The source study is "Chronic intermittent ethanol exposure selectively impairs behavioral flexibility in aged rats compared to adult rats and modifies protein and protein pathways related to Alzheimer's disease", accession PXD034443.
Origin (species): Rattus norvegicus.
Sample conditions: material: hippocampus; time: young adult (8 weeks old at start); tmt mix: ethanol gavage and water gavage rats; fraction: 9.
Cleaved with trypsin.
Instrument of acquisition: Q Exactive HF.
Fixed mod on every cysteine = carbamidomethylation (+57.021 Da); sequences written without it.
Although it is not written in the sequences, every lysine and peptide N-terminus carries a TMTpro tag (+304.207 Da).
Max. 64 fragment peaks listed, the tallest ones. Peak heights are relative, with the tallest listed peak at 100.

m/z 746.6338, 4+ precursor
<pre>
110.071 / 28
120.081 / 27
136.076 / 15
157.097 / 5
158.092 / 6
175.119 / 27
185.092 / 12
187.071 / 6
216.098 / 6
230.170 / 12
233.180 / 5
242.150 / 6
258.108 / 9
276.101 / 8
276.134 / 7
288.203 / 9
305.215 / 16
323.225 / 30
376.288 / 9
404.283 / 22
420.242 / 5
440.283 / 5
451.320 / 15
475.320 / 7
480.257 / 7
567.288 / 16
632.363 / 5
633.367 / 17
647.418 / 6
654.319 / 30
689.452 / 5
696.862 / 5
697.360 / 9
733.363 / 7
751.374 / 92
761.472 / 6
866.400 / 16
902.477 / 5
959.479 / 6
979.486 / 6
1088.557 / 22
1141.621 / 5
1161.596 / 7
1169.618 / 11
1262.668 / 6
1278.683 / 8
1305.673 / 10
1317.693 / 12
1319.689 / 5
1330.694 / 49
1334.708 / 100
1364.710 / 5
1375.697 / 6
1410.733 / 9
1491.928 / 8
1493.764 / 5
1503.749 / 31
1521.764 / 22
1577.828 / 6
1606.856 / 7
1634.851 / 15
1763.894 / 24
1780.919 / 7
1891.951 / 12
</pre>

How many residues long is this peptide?
Its length is 24 residues.

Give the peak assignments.
175.119: y1 +R
480.257: y4 +FTG
567.288: y5 +S
654.319: y6 +S
751.374: y7 +P
866.400: y8 +D
979.486: y9 +L
959.479: b6
1169.618: b8 +PI
697.360: b10(2+) +HS
1521.764: b11 +Q
1634.851: b12 +L
1763.894: b13 +E
1891.951: b14 +Q
158.092: y1-NH3
733.363: y7-H2O
1375.697: b10-H2O
1503.749: b11-H2O
1141.621: a8
1493.764: a11
1606.856: a12
157.097: int. SP-CO
185.092: int. SP
187.071: int. DA
216.098: int. SQ
242.150: int. QL
258.108: int. EQ
110.071: imm(H)
120.081: imm(F)
136.076: imm(Y)
305.215: whole tag

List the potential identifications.
1. ADAYFSPIHSQLEQLLDPSSFTGR (98%)

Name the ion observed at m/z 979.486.
m/z 979.486 is identified as y9, representing the last 9 residues (LDPSSFTGR), charge 1+.